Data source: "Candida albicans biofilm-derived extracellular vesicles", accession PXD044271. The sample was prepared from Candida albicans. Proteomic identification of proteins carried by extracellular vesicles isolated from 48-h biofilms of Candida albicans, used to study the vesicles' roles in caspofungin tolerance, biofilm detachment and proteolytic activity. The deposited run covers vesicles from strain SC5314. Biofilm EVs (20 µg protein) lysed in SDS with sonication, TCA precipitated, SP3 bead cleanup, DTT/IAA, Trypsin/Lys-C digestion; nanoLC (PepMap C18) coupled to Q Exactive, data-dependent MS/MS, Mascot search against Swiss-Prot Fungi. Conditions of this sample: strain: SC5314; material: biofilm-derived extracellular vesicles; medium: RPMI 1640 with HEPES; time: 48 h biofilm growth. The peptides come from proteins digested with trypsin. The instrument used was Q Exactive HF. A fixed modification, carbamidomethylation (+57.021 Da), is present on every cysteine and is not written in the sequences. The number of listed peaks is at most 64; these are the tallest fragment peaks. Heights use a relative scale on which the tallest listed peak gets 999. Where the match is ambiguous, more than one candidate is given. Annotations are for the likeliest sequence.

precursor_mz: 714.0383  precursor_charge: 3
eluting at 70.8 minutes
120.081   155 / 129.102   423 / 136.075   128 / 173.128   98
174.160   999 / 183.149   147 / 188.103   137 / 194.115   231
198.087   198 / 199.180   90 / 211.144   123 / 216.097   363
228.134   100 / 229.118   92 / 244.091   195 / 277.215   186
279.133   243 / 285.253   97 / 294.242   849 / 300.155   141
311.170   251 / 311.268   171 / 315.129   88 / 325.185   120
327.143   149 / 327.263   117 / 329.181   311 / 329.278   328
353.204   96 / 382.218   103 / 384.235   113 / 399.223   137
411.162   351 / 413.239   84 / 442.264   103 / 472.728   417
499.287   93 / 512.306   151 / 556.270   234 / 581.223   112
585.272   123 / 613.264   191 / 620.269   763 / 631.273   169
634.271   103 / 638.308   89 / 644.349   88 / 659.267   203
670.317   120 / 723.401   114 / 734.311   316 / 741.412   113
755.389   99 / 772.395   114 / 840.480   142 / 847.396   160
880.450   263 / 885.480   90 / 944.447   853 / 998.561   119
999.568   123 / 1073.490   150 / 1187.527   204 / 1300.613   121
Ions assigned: 620.269 -> y5, 734.311 -> y6 +N, 847.396 -> y7 +L, 944.447 -> y8 +P, 472.728 -> y8(2+), 1073.490 -> y9 +E, 1187.527 -> y10 +N, 1300.613 -> y11 +L, 216.097 -> b2 +NT, 329.181 -> b3 +I, 442.264 -> b4 +I, 499.287 -> b5 +G, 741.412 -> b7 +IE, 840.480 -> b8 +V, 129.102 -> y1-H2O, 556.270 -> y5-CH4SO, 670.317 -> y6-CH4SO, 880.450 -> y8-CH4SO, 198.087 -> b2-H2O, 311.170 -> b3-H2O, 723.401 -> b7-H2O, 188.103 -> a2, 300.155 -> int. GIE, 325.185 -> int. PLN, 399.223 -> int. GIEV, 413.239 -> int. IGIE
Assignment: NTIIGIEVLNEPLNPNM(+15.99)DK
Estimated confidence: confident
Molecular formula: C92H154N24O32S
Theoretical neutral mass: 2139.0882 Da
Mass error: +2.3 ppm
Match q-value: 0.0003
Protein's organism: Candida albicans